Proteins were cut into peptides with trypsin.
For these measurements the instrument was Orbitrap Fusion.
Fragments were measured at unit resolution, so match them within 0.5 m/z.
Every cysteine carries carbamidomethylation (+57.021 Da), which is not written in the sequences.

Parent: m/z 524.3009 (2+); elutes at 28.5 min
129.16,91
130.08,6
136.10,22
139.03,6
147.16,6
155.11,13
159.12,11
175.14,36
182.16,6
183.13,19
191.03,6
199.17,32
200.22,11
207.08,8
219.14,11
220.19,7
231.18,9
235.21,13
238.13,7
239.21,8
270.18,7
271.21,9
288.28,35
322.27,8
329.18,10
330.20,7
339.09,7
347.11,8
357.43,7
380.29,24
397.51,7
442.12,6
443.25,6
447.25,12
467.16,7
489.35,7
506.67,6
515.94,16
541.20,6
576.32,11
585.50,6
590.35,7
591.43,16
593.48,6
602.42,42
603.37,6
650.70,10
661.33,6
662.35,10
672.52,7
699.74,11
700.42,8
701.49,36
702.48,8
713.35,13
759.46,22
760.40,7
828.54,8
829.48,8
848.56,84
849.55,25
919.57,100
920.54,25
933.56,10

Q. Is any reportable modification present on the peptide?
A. Negative.

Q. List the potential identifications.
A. KAFVNAELR
Confidence: firm

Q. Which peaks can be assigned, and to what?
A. [(175.14, "y1+"), (182.16, "b2-H2O+"), (183.13, "b2-NH3+"), (200.22, "b2+"), (270.18, "y2-H2O+"), (271.21, "y2-NH3+"), (288.28, "y2+"), (329.18, "b3-H2O+"), (602.42, "y5+"), (603.37, "y5+ isotope"), (701.49, "y6+"), (702.48, "y6+ isotope"), (848.56, "y7+"), (849.55, "y7+ isotope"), (919.57, "y8+"), (920.54, "y8+ isotope")]

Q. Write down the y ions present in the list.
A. y1, y2, y5, y6, y7 and y8.

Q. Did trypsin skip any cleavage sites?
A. Missed cleavage count: 1; located after K1.